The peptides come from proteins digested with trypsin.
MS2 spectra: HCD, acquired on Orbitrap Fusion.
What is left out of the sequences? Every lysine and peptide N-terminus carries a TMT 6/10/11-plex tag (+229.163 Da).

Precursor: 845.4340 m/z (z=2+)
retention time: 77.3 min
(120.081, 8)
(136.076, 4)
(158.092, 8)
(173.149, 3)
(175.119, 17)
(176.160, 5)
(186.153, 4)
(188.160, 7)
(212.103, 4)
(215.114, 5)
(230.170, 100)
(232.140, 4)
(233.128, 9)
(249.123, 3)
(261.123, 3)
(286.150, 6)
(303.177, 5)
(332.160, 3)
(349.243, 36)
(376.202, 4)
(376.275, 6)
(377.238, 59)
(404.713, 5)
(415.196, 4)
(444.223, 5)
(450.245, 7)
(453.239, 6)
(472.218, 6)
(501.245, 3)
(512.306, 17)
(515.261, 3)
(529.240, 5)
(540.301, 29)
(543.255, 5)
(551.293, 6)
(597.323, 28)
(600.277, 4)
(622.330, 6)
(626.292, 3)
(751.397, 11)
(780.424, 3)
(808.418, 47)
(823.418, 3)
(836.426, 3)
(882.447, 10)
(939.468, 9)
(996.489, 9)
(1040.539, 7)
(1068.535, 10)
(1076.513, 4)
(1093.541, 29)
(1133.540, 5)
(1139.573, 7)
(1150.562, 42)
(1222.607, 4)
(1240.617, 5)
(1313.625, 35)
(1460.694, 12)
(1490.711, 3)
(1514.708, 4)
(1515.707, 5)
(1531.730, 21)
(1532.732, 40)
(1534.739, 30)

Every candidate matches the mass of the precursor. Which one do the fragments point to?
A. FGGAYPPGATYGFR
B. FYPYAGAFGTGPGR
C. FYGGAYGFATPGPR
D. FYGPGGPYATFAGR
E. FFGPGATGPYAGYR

Option D. b and y ions matched: 3 for A, 6 for B, 7 for C, 20 for D and 3 for E.

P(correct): 99%
Fragment matches: 230.170 (intact tag) | 377.238 (b1+) | 808.418 (b6+) | 1150.562 (y12+) | 349.243 (a1+) | 1313.625 (y13+) | 1093.541 (y11+) | 540.301 (b2+) | 597.323 (b3+) | 512.306 (a2+) | 175.119 (y1+) | 751.397 (b5+) | 1068.535 (b8+) | 882.447 (y8+) | 939.468 (y9+) | 233.128 (internal-PY-CO) | 996.489 (y10+) | 120.081 (immonium F) | 158.092 (y1-NH3+) | 1139.573 (b9+) | 1040.539 (a8+) | 450.245 (y4+) | 622.330 (y6+) | 286.150 (y3-NH3+) | 551.293 (y5+) | 472.218 (internal-PGGPY) | 303.177 (y3+) | 1133.540 (y12-NH3+) | 543.255 (internal-PGGPYA) | 215.114 (y2-NH3+) | 1240.617 (b10+) | 232.140 (y2+) | 136.076 (immonium Y) | 1222.607 (b10-H2O+) | 212.103 (internal-GPG) | 1076.513 (y11-NH3+) | 780.424 (a6+) | 332.160 (internal-PYA) | 836.426 (prec-H2O++) | 261.123 (internal-PY) | 249.123 (internal-TF)